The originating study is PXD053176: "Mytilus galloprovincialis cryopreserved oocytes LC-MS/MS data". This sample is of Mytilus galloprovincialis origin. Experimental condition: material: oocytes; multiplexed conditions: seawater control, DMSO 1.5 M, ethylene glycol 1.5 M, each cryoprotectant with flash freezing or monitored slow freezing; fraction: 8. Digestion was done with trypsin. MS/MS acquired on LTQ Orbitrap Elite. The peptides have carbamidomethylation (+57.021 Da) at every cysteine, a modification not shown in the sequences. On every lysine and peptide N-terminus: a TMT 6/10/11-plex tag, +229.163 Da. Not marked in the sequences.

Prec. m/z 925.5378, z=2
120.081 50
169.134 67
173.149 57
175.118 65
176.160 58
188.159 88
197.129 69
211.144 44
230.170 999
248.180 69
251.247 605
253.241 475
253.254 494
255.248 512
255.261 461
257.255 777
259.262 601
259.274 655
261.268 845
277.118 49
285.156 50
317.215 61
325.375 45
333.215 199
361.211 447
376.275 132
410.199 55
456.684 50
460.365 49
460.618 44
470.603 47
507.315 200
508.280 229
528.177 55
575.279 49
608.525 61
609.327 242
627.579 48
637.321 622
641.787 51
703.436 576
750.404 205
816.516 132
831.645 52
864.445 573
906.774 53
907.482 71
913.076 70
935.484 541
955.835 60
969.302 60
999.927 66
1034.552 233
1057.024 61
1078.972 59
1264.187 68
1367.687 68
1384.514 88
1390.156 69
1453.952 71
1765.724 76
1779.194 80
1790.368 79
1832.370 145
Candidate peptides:
- MFELNAVLPVMK: 99%
Chemical formula: C80[13C]8H146N16[15N]2O20S2; Backbone bonds with an ion: 10 of 11; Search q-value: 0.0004; Taxon: Mytilus galloprovincialis; Measured neutral mass: 1849.061 Da; Order not shown by the fragments: P9-V10
Annotation:
120.081 50 immonium F
169.134 67 n/a
173.149 57 n/a
175.118 65 n/a
176.160 58 n/a
188.159 88 n/a
197.129 69 n/a
211.144 44 n/a
230.170 999 tag ion
248.180 69 n/a
251.247 605 n/a
253.241 475 n/a
253.254 494 n/a
255.248 512 n/a
255.261 461 n/a
257.255 777 n/a
259.262 601 n/a
259.274 655 n/a
261.268 845 n/a
277.118 49 n/a
285.156 50 internal NAV
317.215 61 n/a
325.375 45 n/a
333.215 199 a1
361.211 447 b1
376.275 132 y1
410.199 55 n/a
456.684 50 n/a
460.365 49 n/a
460.618 44 n/a
470.603 47 n/a
507.315 200 y2
508.280 229 b2
528.177 55 n/a
575.279 49 n/a
608.525 61 n/a
609.327 242 a3
627.579 48 n/a
637.321 622 b3
641.787 51 n/a
703.436 576 y4
750.404 205 b4
816.516 132 y5
831.645 52 n/a
864.445 573 b5
906.774 53 n/a
907.482 71 n/a
913.076 70 n/a
935.484 541 b6
955.835 60 n/a
969.302 60 n/a
999.927 66 n/a
1034.552 233 b7
1057.024 61 n/a
1078.972 59 n/a
1264.187 68 n/a
1367.687 68 n/a
1384.514 88 n/a
1390.156 69 n/a
1453.952 71 n/a
1765.724 76 n/a
1779.194 80 n/a
1790.368 79 n/a
1832.370 145 n/a